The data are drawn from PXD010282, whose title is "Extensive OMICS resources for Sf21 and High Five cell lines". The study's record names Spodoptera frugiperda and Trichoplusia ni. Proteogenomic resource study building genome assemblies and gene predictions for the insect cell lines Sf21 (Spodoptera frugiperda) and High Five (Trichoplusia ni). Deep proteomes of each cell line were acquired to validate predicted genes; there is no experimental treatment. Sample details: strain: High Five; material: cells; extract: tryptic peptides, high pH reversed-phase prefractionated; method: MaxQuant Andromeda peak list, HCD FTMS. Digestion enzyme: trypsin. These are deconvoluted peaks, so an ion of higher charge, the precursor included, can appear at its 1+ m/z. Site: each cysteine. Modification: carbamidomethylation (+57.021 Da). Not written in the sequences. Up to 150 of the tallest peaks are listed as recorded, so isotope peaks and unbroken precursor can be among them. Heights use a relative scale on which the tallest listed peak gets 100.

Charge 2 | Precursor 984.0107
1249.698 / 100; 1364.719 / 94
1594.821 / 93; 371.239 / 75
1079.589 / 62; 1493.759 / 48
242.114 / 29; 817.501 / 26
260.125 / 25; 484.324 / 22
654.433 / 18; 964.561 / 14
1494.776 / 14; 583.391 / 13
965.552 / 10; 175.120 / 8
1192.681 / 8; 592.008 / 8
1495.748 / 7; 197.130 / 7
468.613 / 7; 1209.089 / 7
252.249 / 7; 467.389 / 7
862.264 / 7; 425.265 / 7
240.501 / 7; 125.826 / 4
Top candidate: TGTLTEDGLDFYAVIPVR
Match confidence: secure
Modifications: none
Molecular formula: C89H139N21O29
Calculated mass: 1966.0048 Da
Error: +1.1 ppm
Backbone bonds with an ion: 14 of 17
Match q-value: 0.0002
Organism: Trichoplusia ni
Order taken from the database: T1-T3, P16-V17
Peak identities: 175.120 y1, 197.130 int. PV, 242.114 b3-H2O, 260.125 b3, 371.239 y3, 484.324 y4, 583.391 y5, 654.433 y6, 817.501 y7, 964.561 y8, 1079.589 y9, 1192.681 y10, 1249.698 y11, 1364.719 y12, 1493.759 y13, 1594.821 y14